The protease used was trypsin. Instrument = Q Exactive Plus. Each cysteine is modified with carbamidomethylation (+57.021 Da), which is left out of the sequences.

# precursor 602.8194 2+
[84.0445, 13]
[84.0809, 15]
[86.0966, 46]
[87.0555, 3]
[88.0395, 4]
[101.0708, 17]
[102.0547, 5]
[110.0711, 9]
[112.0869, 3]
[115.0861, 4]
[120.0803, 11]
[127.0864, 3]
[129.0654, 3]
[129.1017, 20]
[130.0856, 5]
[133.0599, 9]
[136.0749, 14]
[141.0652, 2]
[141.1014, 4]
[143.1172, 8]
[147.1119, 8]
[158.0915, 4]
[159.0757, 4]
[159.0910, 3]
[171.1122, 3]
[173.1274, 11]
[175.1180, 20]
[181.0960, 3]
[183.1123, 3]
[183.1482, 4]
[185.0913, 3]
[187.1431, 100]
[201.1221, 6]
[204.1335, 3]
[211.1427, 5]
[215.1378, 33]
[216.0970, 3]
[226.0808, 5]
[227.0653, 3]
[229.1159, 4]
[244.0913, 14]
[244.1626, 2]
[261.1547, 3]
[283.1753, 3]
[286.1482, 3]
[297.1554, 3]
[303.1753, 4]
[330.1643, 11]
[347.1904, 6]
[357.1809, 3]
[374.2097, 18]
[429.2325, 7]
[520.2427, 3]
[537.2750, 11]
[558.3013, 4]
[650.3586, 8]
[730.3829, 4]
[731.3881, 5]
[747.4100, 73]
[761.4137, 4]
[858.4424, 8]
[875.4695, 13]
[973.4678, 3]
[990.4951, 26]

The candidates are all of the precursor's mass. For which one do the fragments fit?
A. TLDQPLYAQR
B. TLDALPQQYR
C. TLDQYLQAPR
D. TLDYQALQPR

Option A. Totals of matched b and y ions: 10 for A, 5 for B, 7 for C and 5 for D.

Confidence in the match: firm, 99%
Annotation: y1 (175.1180); y2 (303.1753); y3 (374.2097); y4 (537.2750); y5 (650.3586); y6 (747.4100); y7 (875.4695); y8 (990.4951); b2 (215.1378); b3 (330.1643); y1-NH3 (158.0915); y2-NH3 (286.1482); y6-NH3 (730.3829); y7-NH3 (858.4424); y8-NH3 (973.4678); a2 (187.1431); internal PL-CO (183.1482); internal LD-CO (201.1221); internal PL (211.1427); internal DQ-CO (216.0970); internal LD (229.1159); internal DQ (244.0913); Q-NH3 immonium (84.0445); L/I immonium (86.0966); D immonium (88.0395); Q immonium (101.0708); R-NH3 immonium (112.0869); Y immonium (136.0749)